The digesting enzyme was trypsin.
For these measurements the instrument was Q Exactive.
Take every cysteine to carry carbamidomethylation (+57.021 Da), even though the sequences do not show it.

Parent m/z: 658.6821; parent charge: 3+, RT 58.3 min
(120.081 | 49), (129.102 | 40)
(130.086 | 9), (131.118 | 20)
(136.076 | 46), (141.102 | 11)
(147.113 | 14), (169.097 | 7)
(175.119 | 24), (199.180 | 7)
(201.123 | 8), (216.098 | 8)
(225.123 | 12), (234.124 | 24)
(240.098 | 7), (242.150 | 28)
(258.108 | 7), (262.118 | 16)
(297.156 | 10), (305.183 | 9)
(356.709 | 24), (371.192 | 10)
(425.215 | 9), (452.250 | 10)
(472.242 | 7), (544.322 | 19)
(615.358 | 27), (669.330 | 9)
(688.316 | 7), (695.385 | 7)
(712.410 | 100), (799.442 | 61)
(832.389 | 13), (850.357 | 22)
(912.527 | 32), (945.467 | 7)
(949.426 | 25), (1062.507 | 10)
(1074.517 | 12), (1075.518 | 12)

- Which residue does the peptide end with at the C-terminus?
  Arginine, R.

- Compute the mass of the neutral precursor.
  Neutral mass = 3 × (m/z − 1.00728) = 1973.024 Da.

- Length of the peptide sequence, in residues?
  It has 17 residues.

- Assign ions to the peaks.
  F immonium = 120.081, internal PA-CO = 141.102, internal PA = 169.097, y1 = 175.119, internal LS = 201.123, a2 = 234.124, internal QI = 242.150, b2 = 262.118, internal PAQ = 297.156, y6²⁺ = 356.709, internal PAQQ = 425.215, internal KDEV = 472.242, y4 = 544.322, y5 = 615.358, y6-NH3 = 695.385, y6 = 712.410, y7 = 799.442, b7 = 850.357, y8 = 912.527, b8 = 949.426, b9 = 1062.507

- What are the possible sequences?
  NFSEKDEVILSPAQQIR [99%]

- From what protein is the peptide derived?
  Oligopeptide/dipeptide ABC transporter, permease protein (TDE_1069, F7IVL3), residues 8 to 24.

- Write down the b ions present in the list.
  b2, b7, b8 and b9.

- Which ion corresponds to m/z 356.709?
  The signal at m/z 356.709 is annotated y6²⁺: the last 6 residues (PAQQIR), charge 2+.